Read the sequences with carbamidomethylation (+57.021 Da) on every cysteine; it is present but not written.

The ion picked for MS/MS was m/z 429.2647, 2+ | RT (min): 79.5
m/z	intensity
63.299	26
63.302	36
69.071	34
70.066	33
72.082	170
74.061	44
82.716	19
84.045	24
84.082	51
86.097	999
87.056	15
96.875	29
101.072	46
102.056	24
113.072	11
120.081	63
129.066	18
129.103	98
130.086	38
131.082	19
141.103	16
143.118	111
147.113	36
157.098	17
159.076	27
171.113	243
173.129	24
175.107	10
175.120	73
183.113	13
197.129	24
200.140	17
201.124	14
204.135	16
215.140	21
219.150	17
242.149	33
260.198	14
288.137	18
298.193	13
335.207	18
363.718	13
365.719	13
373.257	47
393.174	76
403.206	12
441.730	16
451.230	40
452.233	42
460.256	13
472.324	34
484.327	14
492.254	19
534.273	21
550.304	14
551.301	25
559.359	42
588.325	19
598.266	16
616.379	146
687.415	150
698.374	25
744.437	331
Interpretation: IGAGSVVVR
Certainty: near certain
Chemical formula: C37H68N12O11; Calculated mass: 856.5131 Da; Mass error: +2.1 ppm; Intensity explained: 67%; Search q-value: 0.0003; Observed mass: 856.515 Da
Interpreted peaks:
m/z 72.082: imm. V
m/z 86.097: imm. L/I
m/z 101.072: int(GA-CO)
m/z 129.066: int(GA)
m/z 143.118: a2
m/z 171.113: b2
m/z 175.120: y1
m/z 242.149: b3
m/z 335.207: y7-H2O(2+)
m/z 363.718: y8-H2O(2+)
m/z 373.257: y3
m/z 472.324: y4
m/z 559.359: y5
m/z 616.379: y6
m/z 687.415: y7
m/z 744.437: y8

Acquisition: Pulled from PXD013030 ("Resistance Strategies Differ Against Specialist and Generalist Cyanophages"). Conditions of this sample: organism: Synechococcus; treatment: cyanophage infection. Peptides were produced with trypsin as the protease. Mass spectrometer: Q Exactive. Fragmentation method: HCD.